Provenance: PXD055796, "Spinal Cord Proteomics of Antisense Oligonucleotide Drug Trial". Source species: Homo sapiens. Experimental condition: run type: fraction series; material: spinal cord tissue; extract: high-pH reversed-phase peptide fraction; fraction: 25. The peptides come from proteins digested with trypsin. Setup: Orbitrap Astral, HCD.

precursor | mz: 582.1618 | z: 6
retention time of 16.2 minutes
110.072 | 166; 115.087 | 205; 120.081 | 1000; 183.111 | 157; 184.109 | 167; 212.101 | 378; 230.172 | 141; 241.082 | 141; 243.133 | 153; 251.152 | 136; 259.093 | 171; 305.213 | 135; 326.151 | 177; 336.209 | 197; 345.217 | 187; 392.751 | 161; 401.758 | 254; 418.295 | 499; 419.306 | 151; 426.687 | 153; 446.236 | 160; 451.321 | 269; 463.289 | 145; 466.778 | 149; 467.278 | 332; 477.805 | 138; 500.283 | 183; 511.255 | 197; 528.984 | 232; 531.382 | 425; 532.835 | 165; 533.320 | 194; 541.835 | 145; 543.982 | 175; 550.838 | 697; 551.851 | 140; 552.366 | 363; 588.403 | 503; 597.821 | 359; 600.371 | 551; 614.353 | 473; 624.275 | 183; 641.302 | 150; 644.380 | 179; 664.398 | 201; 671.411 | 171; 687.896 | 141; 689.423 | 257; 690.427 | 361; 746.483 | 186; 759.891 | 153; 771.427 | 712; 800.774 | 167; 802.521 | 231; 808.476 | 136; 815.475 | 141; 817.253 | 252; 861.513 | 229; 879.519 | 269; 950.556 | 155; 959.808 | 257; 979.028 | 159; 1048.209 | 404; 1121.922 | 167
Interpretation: [+304.2071]-IIGFGSALLEEVDPNPANFVGAGIIHTK[+304.2071] - probable, 90%
Calculated mass: 3486.9372 Da; Mass error: -2.9 ppm; Intensity explained: 56%; Backbone bonds with an ion: 12 of 27; Protein match: AP-2 complex subunit alpha-2 (AP2A2, O94973); Protein positions: 870-897
Assigned peaks: imm. H (110.072) | imm. F (120.081) | internal PN-CO (184.109) | internal PN (212.101) | internal EE-H2O (241.082) | internal LE (243.133) | internal IH (251.152) | internal EE (259.093) | cleaved tag (305.213) | y3-H2O²⁺ (336.209) | y3²⁺ (345.217) | y4-H2O²⁺ (392.751) | y4²⁺ (401.758) | b1 (418.295) | y1 (451.321) | y6-H2O²⁺ (477.805) | b2 (531.382) | y8-H2O²⁺ (541.835) | y8²⁺ (550.838) | y2 (552.366) | b3 (588.403) | y9²⁺ (600.371) | internal PNPANF (641.302) | y3-H2O (671.411) | y3 (689.423) | y19³⁺ (771.427) | y4 (802.521) | b6-H2O (861.513) | b6 (879.519) | b7 (950.556)